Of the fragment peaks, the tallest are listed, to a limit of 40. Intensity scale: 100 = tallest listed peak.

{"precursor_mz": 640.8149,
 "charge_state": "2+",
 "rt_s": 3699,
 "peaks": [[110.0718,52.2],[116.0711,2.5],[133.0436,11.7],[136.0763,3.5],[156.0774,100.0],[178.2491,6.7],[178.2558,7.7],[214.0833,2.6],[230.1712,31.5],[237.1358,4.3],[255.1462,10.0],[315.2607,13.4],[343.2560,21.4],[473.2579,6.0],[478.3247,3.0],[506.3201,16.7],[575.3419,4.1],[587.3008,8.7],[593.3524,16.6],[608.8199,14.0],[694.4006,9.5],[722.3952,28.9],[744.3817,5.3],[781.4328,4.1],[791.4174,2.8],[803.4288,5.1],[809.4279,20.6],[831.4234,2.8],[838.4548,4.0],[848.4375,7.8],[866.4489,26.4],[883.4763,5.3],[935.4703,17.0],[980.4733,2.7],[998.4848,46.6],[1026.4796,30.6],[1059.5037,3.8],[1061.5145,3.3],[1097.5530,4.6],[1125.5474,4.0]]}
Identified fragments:
m/z 156.0774: y1 +H
m/z 255.1462: y2 +V
m/z 343.2560: b1 +(tmt)-I
m/z 506.3201: b2 +Y
m/z 593.3524: b3 +S
m/z 722.3952: b4 +E
m/z 809.4279: b5 +S
m/z 866.4489: b6 +G
m/z 1026.4796: b7 +C(cam)
m/z 1125.5474: b8 +V
m/z 237.1358: y2-H2O
m/z 575.3419: b3-H2O
m/z 791.4174: b5-H2O
m/z 848.4375: b6-H2O
m/z 315.2607: a1
m/z 478.3247: a2
m/z 694.4006: a4
m/z 781.4328: a5
m/z 838.4548: a6
m/z 998.4848: a7
m/z 1097.5530: a8
m/z 110.0718: imm H
m/z 133.0436: imm C(cam)
m/z 136.0763: imm Y
m/z 230.1712: intact tag
Top hit: (tmt)-IYSESGC(cam)VH
Confidence: 99%
Calculated mass: 1279.6070 Da; Precursor mass error: +6.5 ppm; Protein match: Diguanylate cyclase and metal dependent phosphohydrolase (Dhaf_2264, B8FST4); Residues: 711-719; Taxon: Desulfitobacterium hafniense; Precursor neutral mass: 1279.615 Da

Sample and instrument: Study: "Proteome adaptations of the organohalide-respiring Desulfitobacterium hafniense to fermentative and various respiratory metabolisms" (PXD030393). The sample originates from Desulfitobacterium hafniense DCB-2. The sample: strain: DCB-2; material: cells; extract: OFF-Gel peptide fraction; fraction: 05. Proteolysis was carried out with trypsin. Fragmentation was carried out by HCD, with Orbitrap Fusion Lumos as the instrument.